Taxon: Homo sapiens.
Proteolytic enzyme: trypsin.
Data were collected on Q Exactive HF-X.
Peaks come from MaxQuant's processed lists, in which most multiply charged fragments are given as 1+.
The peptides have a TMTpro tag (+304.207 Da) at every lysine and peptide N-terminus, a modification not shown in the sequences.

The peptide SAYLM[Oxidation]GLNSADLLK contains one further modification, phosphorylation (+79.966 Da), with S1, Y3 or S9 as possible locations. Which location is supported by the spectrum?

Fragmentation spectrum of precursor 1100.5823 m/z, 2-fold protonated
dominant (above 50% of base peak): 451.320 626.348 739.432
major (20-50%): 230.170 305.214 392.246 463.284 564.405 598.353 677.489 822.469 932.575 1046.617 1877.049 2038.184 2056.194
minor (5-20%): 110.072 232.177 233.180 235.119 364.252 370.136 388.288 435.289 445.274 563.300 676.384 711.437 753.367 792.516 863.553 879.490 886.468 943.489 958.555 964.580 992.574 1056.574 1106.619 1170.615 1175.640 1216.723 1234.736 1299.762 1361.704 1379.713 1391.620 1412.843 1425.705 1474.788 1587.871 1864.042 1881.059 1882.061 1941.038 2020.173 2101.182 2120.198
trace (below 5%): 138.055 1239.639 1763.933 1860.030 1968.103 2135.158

S9, not Y3, is consistent with b3+ at 626.348, b4+ at 739.432 and b5+ at 886.468. What is seen for b2+ at 463.284, b3+ at 626.348 and b4+ at 739.432 fits S9 and does not fit S1. The peptide is SAYLM[Oxidation]GLNS[Phospho]ADLLK; the site is S9.

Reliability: 0.99
Fragment annotation:
cleaved tag 305.21
a1+ 364.25
b1+ 392.25
a2+ 435.29
b2-H2O+ 445.27
y1+ 451.32
b2+ 463.28
y2+ 564.41
a3+ 598.35
b3+ 626.35
y3+ 677.49
a4+ 711.44
b4+ 739.43
y4+ 792.52
b5-CH4SO+ 822.47
y5+ 863.55
b6-CH4SO+ 879.49
b5+ 886.47
y6-H3PO4+ 932.58
b6+ 943.49
b7-CH4SO+ 992.57
y7-H3PO4+ 1046.62
b7+ 1056.57
b8-CH4SO+ 1106.62
b8+ 1170.62
y9-H3PO4+ 1216.72
b9-H3PO4+ 1239.64
b10-NH3+ 1391.62
b11-H3PO4+ 1425.71